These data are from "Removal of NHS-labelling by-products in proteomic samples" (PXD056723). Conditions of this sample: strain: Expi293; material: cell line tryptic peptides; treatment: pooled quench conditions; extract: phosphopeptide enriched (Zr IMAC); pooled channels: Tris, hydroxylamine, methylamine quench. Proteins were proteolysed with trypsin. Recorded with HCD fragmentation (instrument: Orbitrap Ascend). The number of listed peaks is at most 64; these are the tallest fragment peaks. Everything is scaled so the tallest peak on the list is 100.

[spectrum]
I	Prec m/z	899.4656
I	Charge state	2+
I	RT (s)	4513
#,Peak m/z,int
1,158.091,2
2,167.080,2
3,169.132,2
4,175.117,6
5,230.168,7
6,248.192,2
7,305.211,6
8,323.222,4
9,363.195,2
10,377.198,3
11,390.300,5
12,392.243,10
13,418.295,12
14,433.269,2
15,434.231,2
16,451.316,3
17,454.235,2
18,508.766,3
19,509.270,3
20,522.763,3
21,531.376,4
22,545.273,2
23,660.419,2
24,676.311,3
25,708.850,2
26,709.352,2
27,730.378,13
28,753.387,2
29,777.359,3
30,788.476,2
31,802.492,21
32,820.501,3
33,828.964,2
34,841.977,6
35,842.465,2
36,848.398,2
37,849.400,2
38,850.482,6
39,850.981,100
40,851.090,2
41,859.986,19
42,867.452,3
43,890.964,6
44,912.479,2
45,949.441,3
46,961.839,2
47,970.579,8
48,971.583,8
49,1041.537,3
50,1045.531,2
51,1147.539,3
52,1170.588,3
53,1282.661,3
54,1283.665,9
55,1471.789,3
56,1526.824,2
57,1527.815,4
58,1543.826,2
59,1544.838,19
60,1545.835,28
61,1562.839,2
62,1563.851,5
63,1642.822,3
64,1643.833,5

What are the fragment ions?
158.09: y1-17
175.12: y1
305.21: intact tag
363.20: y3
390.30: a1
418.30: b1
434.23: y4
531.38: b2
660.42: b3
730.38: y7
788.48: b4
850.48: p-98(2+)
912.48: y9-98
970.58: b6-98
971.58: b6-98 M+1
1282.66: y12-98

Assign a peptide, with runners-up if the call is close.
(tmtpro)-IIEQLS(ph)PQAATSR
Probability correct: 99%